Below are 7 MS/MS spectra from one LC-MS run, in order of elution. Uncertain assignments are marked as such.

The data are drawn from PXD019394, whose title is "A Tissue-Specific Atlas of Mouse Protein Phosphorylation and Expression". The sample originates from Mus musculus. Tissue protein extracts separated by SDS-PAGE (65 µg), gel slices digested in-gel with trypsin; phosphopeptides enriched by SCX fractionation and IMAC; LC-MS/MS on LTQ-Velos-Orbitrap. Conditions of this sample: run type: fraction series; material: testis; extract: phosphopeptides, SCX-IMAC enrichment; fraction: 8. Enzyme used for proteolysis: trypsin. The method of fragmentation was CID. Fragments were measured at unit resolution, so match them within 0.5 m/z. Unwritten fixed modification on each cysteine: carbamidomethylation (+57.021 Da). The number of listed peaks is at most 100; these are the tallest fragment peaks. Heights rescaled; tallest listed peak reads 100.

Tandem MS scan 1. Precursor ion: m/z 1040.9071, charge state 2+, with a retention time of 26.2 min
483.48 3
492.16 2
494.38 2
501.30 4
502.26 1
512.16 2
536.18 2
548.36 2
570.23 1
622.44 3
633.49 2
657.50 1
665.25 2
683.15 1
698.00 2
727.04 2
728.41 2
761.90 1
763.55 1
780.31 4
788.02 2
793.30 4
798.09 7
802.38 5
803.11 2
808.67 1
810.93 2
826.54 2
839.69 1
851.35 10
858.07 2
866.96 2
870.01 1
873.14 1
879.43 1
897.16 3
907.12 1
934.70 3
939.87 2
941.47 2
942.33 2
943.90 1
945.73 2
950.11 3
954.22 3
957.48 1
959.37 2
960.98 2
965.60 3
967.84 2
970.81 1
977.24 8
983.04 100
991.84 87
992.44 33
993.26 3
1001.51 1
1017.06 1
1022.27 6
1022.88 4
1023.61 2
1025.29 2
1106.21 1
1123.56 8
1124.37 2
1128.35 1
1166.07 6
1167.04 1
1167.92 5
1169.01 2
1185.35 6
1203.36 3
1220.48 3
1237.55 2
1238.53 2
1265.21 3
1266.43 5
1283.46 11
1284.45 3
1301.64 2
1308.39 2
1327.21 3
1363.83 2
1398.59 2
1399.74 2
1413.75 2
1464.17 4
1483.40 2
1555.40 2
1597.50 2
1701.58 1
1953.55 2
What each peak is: {"501.30": "y4", "897.16": "y8", "1123.56": "y10 +PE", "1283.46": "y11 +C", "1398.59": "y12 +D", "851.35": "y15++ +SSE", "798.09": "b7", "570.23": "y5-H3PO4", "728.41": "y7-H3PO4", "1185.35": "y11-H3PO4", "1266.43": "y11-NH3", "802.38": "y15-H3PO4++", "866.96": "y16-H3PO4++", "780.31": "b7-H2O", "991.84": "p-H3PO4++", "502.26": "y4 13C", "1124.37": "y10 13C", "1284.45": "y11 13C", "1399.74": "y12 13C"}
Rank 1: SYESSEDCPEAASS[Phospho]PTRK 0.90

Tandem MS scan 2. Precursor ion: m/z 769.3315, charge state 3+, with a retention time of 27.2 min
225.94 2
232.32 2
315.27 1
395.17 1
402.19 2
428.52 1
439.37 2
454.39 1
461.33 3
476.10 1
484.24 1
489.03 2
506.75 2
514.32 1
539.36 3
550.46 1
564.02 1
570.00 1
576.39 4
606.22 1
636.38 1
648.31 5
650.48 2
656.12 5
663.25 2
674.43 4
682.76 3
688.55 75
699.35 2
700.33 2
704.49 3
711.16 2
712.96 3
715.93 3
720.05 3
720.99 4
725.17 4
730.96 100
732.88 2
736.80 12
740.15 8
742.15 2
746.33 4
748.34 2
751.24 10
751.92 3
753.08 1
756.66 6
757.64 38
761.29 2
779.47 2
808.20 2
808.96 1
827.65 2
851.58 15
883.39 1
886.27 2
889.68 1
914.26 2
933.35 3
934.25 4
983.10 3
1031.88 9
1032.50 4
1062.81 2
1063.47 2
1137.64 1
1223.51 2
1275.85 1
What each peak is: {"402.19": "y4", "506.75": "y10++", "851.58": "y16++", "740.15": "b13++", "461.33": "b13-H3PO4+++", "688.55": "y19+++ or b19+++", "1031.88": "b19++ or y19++", "736.80": "p-H3PO4+++"}
Rank 1: ENPPS[Phospho]PHS[Phospho]NSSGKQPLSGTPK 0.45 or ENPPS[Phospho]PHSNS[Phospho]SGKQPLSGTPK 0.25 or ENPPS[Phospho]PHSNSS[Phospho]GKQPLSGTPK 0.15
The site of the modification is ambiguous.

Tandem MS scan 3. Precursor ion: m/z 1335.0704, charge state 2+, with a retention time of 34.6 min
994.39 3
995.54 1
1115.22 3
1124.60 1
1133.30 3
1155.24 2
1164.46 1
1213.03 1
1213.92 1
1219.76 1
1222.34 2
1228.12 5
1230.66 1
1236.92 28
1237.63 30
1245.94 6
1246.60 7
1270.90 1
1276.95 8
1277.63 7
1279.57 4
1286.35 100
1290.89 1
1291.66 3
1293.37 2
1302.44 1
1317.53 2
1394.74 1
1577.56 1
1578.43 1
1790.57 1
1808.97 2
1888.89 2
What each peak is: {"994.39": "y8", "1279.57": "y11 +LGD", "1888.89": "y16", "1577.56": "b14-H3PO4", "1286.35": "p-H3PO4++", "995.54": "y8 13C", "1578.43": "b14-H3PO4 13C"}
Rank 1: [Acetyl]-S[Phospho]DQEAKPS[Phospho]TEDLGDKKEGEYIK 0.55 or [Acetyl]-S[Phospho]DQEAKPST[Phospho]EDLGDKKEGEYIK 0.30
The site of the modification is ambiguous.

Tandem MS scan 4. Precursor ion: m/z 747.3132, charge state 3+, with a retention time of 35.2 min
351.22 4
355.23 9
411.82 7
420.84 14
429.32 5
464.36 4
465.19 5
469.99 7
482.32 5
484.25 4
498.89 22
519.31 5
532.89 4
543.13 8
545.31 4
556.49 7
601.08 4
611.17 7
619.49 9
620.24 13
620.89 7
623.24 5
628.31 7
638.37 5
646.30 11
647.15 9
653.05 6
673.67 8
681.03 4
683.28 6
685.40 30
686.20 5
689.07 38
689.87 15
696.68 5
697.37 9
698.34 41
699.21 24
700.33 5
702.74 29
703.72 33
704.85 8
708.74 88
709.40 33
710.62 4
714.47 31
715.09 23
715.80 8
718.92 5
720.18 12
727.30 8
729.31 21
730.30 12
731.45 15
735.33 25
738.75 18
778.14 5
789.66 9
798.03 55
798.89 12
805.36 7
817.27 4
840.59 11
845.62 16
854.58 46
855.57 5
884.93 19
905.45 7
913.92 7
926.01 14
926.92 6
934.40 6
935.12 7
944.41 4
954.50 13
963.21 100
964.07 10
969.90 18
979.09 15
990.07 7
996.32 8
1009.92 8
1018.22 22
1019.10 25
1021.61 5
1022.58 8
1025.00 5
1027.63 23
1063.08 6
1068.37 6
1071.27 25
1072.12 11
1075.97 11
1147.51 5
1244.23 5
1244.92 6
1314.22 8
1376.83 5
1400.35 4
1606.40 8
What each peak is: {"482.32": "y4", "840.59": "y7 +END", "420.84": "y7++", "996.32": "y9 +GV", "620.24": "y11++ +QD", "703.72": "y12++ +S[Phospho]", "798.03": "y14++ +TS", "854.58": "y15++ +L", "934.40": "y16++ +C", "963.21": "y17++ +G", "1027.63": "y18++ +E", "685.40": "y18+++", "1071.27": "y19++ +S", "646.30": "b6", "464.36": "y4-H2O", "698.34": "y13-H3PO4++", "805.36": "y15-H3PO4++", "913.92": "y17-H3PO4++", "355.23": "b4-H2O", "628.31": "b6-H2O", "729.31": "b7-H2O", "498.89": "y9++ or y13+++", "715.09": "p-H3PO4+++", "730.30": "b7-H2O 13C"}
Rank 1: VSEGCLTSS[Phospho]QDGVENDGLHR 0.95

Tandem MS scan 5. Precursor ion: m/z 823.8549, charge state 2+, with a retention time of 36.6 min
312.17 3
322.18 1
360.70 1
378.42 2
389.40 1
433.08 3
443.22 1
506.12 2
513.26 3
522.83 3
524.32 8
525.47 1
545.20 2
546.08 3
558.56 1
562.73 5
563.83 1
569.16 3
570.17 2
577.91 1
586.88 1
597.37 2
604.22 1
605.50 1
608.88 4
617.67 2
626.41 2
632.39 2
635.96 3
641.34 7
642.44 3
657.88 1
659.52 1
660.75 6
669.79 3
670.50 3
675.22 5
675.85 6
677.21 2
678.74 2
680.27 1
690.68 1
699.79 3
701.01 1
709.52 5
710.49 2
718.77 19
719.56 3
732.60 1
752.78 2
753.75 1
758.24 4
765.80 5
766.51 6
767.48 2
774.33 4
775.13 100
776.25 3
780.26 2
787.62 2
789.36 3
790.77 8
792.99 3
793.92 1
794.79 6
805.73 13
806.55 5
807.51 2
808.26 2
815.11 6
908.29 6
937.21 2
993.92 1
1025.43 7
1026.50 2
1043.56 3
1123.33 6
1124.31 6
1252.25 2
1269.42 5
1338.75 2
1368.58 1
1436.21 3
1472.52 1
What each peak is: {"312.17": "y2 +HR", "641.34": "y5 +PTM", "1123.33": "y9", "718.77": "y12++ +SPE", "524.32": "b5", "1025.43": "y9-H3PO4", "513.26": "y9-H3PO4++", "1338.75": "y12-H3PO4", "669.79": "y12-H3PO4++", "908.29": "b9-H3PO4", "775.13": "p-H3PO4++", "525.47": "b5 13C", "642.44": "y5 13C", "1124.31": "y9 13C"}
Rank 1: LPSPEPSMS[Phospho]PTMHR 0.98

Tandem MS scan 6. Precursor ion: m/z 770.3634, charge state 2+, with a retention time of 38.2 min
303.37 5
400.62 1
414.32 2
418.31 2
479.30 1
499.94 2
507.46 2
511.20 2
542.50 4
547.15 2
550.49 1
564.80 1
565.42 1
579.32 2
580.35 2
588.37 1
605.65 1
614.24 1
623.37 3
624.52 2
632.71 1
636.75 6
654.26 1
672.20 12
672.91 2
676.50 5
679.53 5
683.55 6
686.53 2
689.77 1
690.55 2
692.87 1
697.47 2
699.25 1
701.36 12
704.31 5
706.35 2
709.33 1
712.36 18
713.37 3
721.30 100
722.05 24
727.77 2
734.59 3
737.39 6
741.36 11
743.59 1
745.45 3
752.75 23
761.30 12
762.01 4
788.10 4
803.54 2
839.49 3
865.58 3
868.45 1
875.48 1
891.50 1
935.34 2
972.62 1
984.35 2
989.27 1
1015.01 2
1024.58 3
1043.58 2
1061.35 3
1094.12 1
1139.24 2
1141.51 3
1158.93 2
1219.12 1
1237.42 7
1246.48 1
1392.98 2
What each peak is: {"303.37": "y2 +RK", "418.31": "y3 +D", "547.15": "y4 +E", "701.36": "y6 +PG", "580.35": "y10++", "636.75": "y11++ +I", "839.49": "b8", "1237.42": "b12", "1061.35": "y10-H3PO4", "1141.51": "y10-H2O", "623.37": "y12-H3PO4++", "507.46": "b6-H3PO4", "741.36": "b8-H3PO4", "1024.58": "b11-H3PO4", "672.20": "y13-H3PO4++ or y12++", "721.30": "p-H3PO4++", "761.30": "p-H2O++"}
Rank 1: VPAIGS[Phospho]FSPGEDRK 0.65 or VPAIGSFS[Phospho]PGEDRK 0.35
The site of the modification is ambiguous.

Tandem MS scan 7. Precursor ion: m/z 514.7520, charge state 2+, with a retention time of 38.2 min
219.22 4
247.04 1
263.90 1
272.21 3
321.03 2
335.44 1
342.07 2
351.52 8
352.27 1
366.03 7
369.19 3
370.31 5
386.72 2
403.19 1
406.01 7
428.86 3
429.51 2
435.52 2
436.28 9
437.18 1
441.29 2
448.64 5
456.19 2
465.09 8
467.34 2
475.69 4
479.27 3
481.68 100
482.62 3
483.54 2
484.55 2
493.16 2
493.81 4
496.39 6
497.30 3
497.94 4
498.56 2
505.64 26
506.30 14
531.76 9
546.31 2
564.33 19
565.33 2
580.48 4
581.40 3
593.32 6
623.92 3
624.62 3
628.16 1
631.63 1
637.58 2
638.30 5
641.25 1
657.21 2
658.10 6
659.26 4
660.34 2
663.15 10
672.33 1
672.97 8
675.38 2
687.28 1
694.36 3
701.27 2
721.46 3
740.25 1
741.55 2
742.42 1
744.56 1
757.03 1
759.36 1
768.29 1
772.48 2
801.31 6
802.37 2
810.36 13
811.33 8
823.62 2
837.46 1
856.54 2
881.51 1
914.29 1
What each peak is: {"436.28": "y3 +TCR", "564.33": "y4 +K", "465.09": "b4", "593.32": "b5 +K", "694.36": "b6 +T", "505.64": "p-H2O++", "437.18": "y3 13C"}
Rank 1: LIGT[Phospho]KTCR 0.85 or none of these 0.15